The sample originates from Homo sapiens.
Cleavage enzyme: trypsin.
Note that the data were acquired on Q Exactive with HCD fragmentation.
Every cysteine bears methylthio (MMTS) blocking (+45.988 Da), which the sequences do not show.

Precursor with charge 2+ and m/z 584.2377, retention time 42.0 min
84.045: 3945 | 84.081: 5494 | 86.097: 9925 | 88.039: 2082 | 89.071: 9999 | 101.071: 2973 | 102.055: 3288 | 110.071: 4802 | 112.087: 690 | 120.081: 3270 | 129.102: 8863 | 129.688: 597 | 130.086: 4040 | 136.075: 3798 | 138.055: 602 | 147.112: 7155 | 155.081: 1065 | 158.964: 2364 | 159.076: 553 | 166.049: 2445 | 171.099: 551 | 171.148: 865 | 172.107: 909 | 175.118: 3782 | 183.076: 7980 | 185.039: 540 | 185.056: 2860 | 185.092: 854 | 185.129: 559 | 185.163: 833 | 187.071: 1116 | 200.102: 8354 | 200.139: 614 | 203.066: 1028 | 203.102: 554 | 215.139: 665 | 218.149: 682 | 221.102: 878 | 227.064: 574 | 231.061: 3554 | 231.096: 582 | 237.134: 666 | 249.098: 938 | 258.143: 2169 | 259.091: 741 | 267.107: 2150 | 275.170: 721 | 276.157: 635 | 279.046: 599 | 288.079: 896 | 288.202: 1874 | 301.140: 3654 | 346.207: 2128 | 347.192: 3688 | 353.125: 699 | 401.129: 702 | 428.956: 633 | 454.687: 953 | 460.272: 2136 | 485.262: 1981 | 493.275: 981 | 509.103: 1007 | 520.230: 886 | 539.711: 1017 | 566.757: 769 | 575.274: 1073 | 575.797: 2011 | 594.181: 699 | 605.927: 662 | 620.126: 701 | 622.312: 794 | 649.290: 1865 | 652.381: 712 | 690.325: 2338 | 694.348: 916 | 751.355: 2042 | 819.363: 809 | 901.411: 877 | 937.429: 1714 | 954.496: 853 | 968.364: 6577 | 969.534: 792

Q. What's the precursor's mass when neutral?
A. 1166.461 Da [(m/z − 1.00728) × 2].

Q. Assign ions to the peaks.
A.
  147.112 y1
  276.157 y2
  347.192 y3
  460.272 y4
  690.325 y6
  819.363 y7
  968.364 y8
  200.102 b2
  129.102 y1-H2O
  130.086 y1-NH3
  258.143 y2-H2O
  539.711 y9-H2O++
  183.076 b2-NH3
  172.107 a2
  84.045 E-H2O immonium
  84.081 K-NH3 immonium
  86.097 L/I immonium
  88.039 D immonium
  101.071 Q immonium
  102.055 E immonium

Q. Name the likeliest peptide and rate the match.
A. AQCEDDLAEK
Probability correct: 99%

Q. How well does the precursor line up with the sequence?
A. Using the theoretical m/z of 584.2365, one obtains an error of +2.1 ppm.

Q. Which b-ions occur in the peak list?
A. b2.